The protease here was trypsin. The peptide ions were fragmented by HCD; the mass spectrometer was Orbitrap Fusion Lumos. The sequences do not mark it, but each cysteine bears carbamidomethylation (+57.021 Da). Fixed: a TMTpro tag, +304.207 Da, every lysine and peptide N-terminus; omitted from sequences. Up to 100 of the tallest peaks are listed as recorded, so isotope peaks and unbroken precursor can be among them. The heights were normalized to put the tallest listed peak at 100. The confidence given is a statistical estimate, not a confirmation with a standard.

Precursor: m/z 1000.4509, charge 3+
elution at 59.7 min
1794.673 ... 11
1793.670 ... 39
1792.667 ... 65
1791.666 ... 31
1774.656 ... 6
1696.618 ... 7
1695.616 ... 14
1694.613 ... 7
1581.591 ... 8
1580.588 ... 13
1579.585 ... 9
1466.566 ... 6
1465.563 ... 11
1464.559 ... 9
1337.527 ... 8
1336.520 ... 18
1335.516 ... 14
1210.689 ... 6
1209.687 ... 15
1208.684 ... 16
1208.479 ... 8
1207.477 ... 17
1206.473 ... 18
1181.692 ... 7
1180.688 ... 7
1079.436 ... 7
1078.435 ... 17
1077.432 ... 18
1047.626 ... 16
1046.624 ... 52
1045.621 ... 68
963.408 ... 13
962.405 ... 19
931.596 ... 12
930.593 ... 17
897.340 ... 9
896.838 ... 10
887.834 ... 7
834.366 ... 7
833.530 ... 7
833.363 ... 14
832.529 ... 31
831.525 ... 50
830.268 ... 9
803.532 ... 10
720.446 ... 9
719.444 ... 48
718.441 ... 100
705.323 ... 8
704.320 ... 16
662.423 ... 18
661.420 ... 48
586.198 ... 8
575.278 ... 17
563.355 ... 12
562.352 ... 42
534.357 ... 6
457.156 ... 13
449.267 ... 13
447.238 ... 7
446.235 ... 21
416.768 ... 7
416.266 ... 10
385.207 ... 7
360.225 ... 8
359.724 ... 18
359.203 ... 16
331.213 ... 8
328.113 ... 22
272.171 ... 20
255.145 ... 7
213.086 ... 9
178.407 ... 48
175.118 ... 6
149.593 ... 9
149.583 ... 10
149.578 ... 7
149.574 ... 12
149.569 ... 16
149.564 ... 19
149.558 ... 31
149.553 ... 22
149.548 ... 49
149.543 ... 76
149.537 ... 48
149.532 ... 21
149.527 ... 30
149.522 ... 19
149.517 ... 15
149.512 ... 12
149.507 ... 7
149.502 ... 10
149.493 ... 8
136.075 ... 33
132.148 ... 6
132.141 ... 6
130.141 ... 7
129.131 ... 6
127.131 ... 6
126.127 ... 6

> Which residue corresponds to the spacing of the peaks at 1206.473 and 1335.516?
The gap amounts to 129.043; the matching residue is glutamate (E) at residue mass 129.043.

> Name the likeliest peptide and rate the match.
GSLVGLVDYPDDEEEDEEEESSPR
Confidence: 99%

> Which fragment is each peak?
b5+ (718.441) | b8+ (1045.621) | y15+ isotope (1792.667) | b8+ isotope (1046.624) | b6+ (831.525) | b4+ (661.420) | b5+ isotope (719.444) | b3+ (562.352) | y15+ 2nd isotope (1793.670) | Imm-Y (136.075) | b6+ isotope (832.529) | y15+ (1791.666) | internal-PDD (328.113) | y4+ (446.235) | y2+ (272.171) | y8+ (962.405) | b4+ isotope (662.423) | y9+ (1077.432) | y10+ (1206.473) | y11+ isotope (1336.520) | y9+ isotope (1078.435) | y10+ isotope (1207.477) | b7+ (930.593) | y5+ (575.278) | b8+ 2nd isotope (1047.626) | y6+ (704.320) | y3+ (359.203) | b9+ (1208.684) | b9+ isotope (1209.687) | y11+ (1335.516) | y14+ isotope (1695.616) | y7+ (833.363) | y8+ isotope (963.408) | y13+ isotope (1580.588) | internal-PDDE (457.156) | b2+ (449.267) | b3+ isotope (563.355) | b7+ isotope (931.596) | y12+ isotope (1465.563) | y15+ 3rd isotope (1794.673) | a6+ (803.532) | b5+ 2nd isotope (720.446) | y12+ (1464.559) | y13+ (1579.585) | internal-PD (213.086) | internal-PDDEE (586.198) | y6+ isotope (705.323) | y10+ 2nd isotope (1208.479) | y13+ 2nd isotope (1581.591) | y11+ 2nd isotope (1337.527) | y14+ 2nd isotope (1696.618) | a9+ isotope (1181.692) | y4+ isotope (447.238) | y14+ (1694.613) | b6+ 2nd isotope (833.530) | y2-NH3+ (255.145) | y7+ isotope (834.366) | reporter (130.141) | internal-GLVD (385.207) | a9+ (1180.688) | y9+ 2nd isotope (1079.436) | y12+ 2nd isotope (1466.566) | y1+ (175.118) | reporter (132.148) | reporter (129.131) | a3+ (534.357) | reporter (126.127) | reporter (127.131) | reporter (132.141) | b9+ 2nd isotope (1210.689)

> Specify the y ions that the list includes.
y1, y2, y3, y4, y5, y6, y7, y8, y9, y10, y11, y12, y13, y14 and y15.

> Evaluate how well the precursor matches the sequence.
The m/z calculates to 1000.4531, so the error is -2.2 ppm.

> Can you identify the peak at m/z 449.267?
The ion b2+ gives the peak at m/z 449.267; it corresponds to the first 2 residues (GS), charge 1+.

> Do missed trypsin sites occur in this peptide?
No missed sites.